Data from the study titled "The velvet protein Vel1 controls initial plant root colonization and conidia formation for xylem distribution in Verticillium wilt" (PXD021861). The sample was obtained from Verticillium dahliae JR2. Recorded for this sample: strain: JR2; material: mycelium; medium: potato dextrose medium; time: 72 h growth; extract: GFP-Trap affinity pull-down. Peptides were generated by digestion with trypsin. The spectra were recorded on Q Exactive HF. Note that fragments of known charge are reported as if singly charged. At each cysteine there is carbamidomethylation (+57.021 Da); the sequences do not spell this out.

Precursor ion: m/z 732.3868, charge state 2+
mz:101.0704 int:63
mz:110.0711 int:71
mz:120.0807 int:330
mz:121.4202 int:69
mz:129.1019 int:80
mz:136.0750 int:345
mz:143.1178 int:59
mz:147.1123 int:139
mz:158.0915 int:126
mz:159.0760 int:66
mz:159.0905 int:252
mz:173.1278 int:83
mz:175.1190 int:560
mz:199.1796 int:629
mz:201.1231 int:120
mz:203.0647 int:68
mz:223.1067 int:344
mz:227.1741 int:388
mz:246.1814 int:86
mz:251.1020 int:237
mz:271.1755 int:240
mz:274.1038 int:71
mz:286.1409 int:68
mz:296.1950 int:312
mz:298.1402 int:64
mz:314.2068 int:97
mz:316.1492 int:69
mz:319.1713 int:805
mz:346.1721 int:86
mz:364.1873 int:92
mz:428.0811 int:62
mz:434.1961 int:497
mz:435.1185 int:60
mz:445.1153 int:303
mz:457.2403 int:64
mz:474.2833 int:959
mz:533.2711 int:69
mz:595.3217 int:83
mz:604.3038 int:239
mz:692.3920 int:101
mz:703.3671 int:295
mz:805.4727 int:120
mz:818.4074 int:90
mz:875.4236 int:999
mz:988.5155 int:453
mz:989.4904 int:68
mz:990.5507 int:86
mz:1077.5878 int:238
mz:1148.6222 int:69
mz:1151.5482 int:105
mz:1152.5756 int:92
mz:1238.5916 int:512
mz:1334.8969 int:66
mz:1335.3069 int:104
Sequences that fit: {"LSDASGQLAFDLVK": 0.90}
Modifications: none | Formula: C65H106N16O22 | Mass error: -5.3 ppm | Explained intensity: 23% | Backbone bonds with an ion: 9 of 13 | Measured neutral mass: 1462.759 Da
Fragment ions: y4 at 474.2833, imm F at 120.0807, y10 at 1077.5878, y1 at 147.1123, y7 at 805.4727, b2 at 201.1231, y6 at 692.3920, y2 at 246.1814, y9 at 990.5507, a2 at 173.1278, y1-H2O at 129.1019, internal SDA at 274.1038, y11 at 1148.6222, b3 at 316.1492, b3-H2O at 298.1402, imm Q at 101.0704